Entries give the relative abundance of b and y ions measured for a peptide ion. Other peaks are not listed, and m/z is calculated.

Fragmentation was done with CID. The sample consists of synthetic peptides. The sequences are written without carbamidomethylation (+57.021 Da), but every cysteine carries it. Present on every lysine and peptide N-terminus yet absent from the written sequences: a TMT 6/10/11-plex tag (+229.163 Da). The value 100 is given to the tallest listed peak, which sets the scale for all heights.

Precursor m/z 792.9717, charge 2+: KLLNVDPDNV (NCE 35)
[444.2089:9] "y4"
[513.8574:4] "b5++"
[559.2358:2] "y5"
[571.3709:100] "b6++"
[587.4281:3] "b1"
[619.8973:2] "b7++"
[677.4108:40] "b8++"
[700.5121:2] "b2"
[734.4322:31] "b9++"
[813.5963:3] "b3"
[927.6392:3] "b4"
[998.5153:1] "y9"
[1026.7075:6] "b5"
[1141.7345:24] "b6"

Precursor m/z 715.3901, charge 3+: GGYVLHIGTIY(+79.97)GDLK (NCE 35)
[287.1917:5] "b1"
[331.2077:7] "y4++"
[344.2131:2] "b2"
[376.2757:76] "y1"
[428.7476:74] "b6++"
[485.2896:32] "b7++"
[489.3598:100] "y2"
[507.2765:10] "b3"
[509.2646:4] "y6++"
[513.8004:74] "b8++"
[559.7885:4] "y7++"
[564.3242:9] "b9++"
[588.2992:32] "y8++"
[604.3867:7] "y3"
[606.3448:30] "b4"
[620.8662:5] "b10++"
[644.8412:16] "y9++"
[661.4082:21] "y4"
[719.4290:40] "b5"
[742.3810:13] "b11++"
[770.8918:6] "b12++"
[819.4469:43] "y12++"
[828.4052:29] "b13++"
[856.4879:41] "b6"
[884.9473:6] "b14++"
[900.9786:2] "y13++"
[904.4379:31] "y5"
[929.4893:1] "y14++"
[969.5719:8] "b7"
[1017.5219:12] "y6"
[1026.5934:4] "b8"
[1118.5696:6] "y7"
[1175.5911:15] "y8"
[1288.6752:2] "y9"

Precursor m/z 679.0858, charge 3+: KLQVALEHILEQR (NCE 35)
[294.2177:9] "b1++"
[303.1775:45] "y2"
[350.7597:15] "b2++"
[398.2272:10] "y6++"
[414.7890:93] "b3++"
[432.2201:9] "y3"
[464.3232:55] "b4++"
[499.8418:63] "b5++"
[519.2905:2] "y8++"
[545.3042:36] "y4"
[554.8091:6] "y9++"
[556.3838:39] "b6++"
[587.4281:9] "b1"
[604.3433:3] "y10++"
[620.9051:96] "b7++"
[658.3882:62] "y5"
[668.3726:3] "y11++"
[689.4346:100] "b8++"
[700.5121:5] "b2"
[724.9146:2] "y12++"
[745.9766:60] "b9++"
[795.4471:55] "y6"
[802.5186:38] "b10++"
[828.5707:9] "b3"
[867.0399:93] "b11++"
[924.4897:30] "y7"
[927.6392:8] "b4"
[931.0692:18] "b12++"
[998.6763:10] "b5"
[1037.5739:20] "y8"
[1108.6110:22] "y9"
[1111.7604:9] "b6"
[1207.6793:11] "y10"
[1240.8030:21] "b7"
[1335.7379:3] "y11"
[1448.8220:3] "y12"

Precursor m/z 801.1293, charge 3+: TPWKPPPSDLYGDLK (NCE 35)
[331.2179:27] "b1"
[376.2757:15] "y1"
[428.2707:1] "b2"
[486.3076:69] "b4++"
[489.3598:60] "y2"
[534.8339:13] "b5++"
[570.3109:3] "y8++"
[583.3604:3] "b6++"
[604.3867:7] "y3"
[614.3500:7] "b3"
[618.8373:6] "y9++"
[631.8867:7] "b7++"
[661.4082:29] "y4"
[667.3637:30] "y10++"
[675.4027:9] "b8++"
[715.8901:76] "y11++"
[732.9162:79] "b9++"
[789.4583:21] "b10++"
[824.4716:28] "y5"
[870.9899:13] "b11++"
[894.5190:14] "y12++"
[899.5006:6] "b12++"
[937.5556:51] "y6"
[957.0141:72] "b13++"
[971.6078:52] "b4"
[987.5587:3] "y13++"
[1013.5562:7] "b14++"
[1036.0851:100] "y14++"
[1052.5825:6] "y7"
[1068.6606:3] "b5"
[1139.6146:3] "y8"
[1236.6674:12] "y9"
[1333.7201:12] "y10"
[1430.7728:41] "y11"

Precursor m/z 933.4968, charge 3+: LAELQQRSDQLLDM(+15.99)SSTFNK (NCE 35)
[343.2543:1] "b1"
[376.2757:1] "y1"
[490.3187:2] "y2"
[543.3340:2] "b3"
[635.8513:17] "b9++"
[637.3871:2] "y3"
[699.8806:2] "b10++"
[738.4348:1] "y4"
[756.4226:3] "b11++"
[812.9647:5] "b12++"
[825.4668:2] "y5"
[870.4781:28] "b13++"
[912.4988:100] "y6"
[1031.0278:2] "b16++"
[1059.5342:6] "y7"
[1155.6683:2] "b8"
[1174.5612:1] "y8"
[1193.0995:1] "y18++"
[1212.1073:2] "b19++"
[1228.6180:2] "y19++"
[1511.8379:2] "b11"
[1528.7878:1] "y11"

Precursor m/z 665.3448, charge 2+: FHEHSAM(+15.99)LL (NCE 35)
[377.2386:1] "b1"
[390.7032:3] "b4++"
[392.2214:3] "y3"
[434.2192:4] "b5++"
[463.2585:1] "y4"
[469.7377:10] "b6++"
[514.2975:5] "b2"
[543.2554:100] "b7++"
[550.2905:4] "y5"
[599.7975:62] "b8++"
[643.3401:20] "b3"
[687.3494:5] "y6"
[780.3990:13] "b4"
[816.3920:1] "y7"
[867.4311:6] "b5"
[938.4682:8] "b6"

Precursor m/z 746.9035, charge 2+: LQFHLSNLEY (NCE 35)
[434.7657:4] "b5++"
[471.3128:2] "b2"
[478.2818:3] "b6++"
[535.3032:14] "b7++"
[591.8453:47] "b8++"
[618.3813:4] "b3"
[625.2828:1] "y5"
[656.3666:100] "b9++"
[755.4402:6] "b4"
[868.5242:11] "b5"
[875.4258:1] "y7"
[955.5563:4] "b6"
[1069.5992:2] "b7"
[1182.6832:1] "b8"

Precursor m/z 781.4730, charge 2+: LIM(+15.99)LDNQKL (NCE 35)
[343.2543:18] "b1"
[456.3383:27] "b2"
[489.3598:9] "y2"
[603.3737:9] "b3"
[715.9257:36] "b8++"
[716.4578:18] "b4"
[731.4613:100] "y4"
[831.4847:45] "b5"
[846.4882:18] "y5"
[959.5723:18] "y6"
[1106.6077:18] "y7"
[1219.6918:18] "y8"